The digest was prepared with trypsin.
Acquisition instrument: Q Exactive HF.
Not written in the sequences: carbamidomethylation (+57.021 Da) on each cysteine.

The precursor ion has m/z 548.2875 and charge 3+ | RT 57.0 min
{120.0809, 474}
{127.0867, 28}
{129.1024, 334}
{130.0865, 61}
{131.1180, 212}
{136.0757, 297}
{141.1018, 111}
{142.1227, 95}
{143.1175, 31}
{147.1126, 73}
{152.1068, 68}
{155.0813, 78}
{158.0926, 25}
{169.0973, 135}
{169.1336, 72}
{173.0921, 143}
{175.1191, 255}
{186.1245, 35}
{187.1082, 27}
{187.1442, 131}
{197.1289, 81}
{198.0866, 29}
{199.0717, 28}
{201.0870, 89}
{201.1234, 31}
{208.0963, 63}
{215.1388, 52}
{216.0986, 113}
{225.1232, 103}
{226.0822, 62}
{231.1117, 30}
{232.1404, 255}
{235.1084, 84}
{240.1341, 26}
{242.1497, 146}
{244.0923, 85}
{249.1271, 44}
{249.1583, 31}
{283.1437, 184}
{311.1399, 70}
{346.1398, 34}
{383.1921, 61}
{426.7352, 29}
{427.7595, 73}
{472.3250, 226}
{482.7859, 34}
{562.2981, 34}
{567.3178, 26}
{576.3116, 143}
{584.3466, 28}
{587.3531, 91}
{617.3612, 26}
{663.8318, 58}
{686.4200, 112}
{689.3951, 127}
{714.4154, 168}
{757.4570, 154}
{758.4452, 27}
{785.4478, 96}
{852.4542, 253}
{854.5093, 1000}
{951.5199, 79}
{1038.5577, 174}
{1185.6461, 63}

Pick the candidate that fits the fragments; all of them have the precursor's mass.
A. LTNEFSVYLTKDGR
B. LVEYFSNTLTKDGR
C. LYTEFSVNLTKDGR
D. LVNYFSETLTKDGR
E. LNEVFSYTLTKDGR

Select A (LTNEFSVYLTKDGR).

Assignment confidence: confident
Fragment matches: y1 175.12; y2 232.14; y5 576.31; y6 689.40; y7 852.45; y7^2+ 426.74; y8 951.52; y9 1038.56; b2 215.14; y1-17 158.09; b2-18 197.13; a2 187.14; imm. F 120.08; imm. Y 136.08